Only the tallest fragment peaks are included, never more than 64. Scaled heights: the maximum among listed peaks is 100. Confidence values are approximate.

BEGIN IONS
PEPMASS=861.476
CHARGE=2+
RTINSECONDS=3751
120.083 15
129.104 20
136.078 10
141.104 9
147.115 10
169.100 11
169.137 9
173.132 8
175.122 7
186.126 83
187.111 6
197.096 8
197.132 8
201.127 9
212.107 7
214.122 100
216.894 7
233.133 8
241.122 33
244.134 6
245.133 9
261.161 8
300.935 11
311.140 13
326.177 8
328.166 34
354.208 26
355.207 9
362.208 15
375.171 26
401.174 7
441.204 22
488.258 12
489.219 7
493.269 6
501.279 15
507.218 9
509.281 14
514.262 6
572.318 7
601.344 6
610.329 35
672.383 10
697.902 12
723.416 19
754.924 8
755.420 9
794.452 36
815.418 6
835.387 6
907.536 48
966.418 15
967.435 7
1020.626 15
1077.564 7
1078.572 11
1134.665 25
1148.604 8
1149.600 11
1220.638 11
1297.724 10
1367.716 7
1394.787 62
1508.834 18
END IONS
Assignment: NVNPYNILAITFTNK - 0.99
Elemental formula: C79H124N20O23 | Cleavages seen: 13 of 14 | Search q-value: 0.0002 | Taxon: Brochothrix thermosphacta | Observed mass: 1720.937 Da
Peak identities: y1 147.115, y2 261.161, y3 362.208, y4 509.281, y5 610.329, y6 723.416, y7 794.452, y8 907.536, y9 1020.626, y10 1134.665, y11 1297.724, y12 1394.787, y12 2+ 697.902, y13 1508.834, y13 2+ 754.924, b2 214.122, b3 328.166, b7 815.418, y1-H2O 129.104, y2-NH3 244.134, b2-NH3 197.096, b3-NH3 311.140, a2 186.126, internal NP 212.107, internal NPY 375.171, internal PYNI 488.258, internal NPYN 489.219, internal PYNIL 601.344, internal PYNILA 672.383, imm. F 120.083, imm. Y 136.078, y13 2+ isotope 755.420

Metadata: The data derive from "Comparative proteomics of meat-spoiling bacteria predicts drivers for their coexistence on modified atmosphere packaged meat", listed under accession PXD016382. Conditions of this sample: material: bacterial cells; medium: meat simulation medium; time: exponential growth phase. Digest: trypsin. Instrument = Q Exactive HF-X; fragmentation = HCD.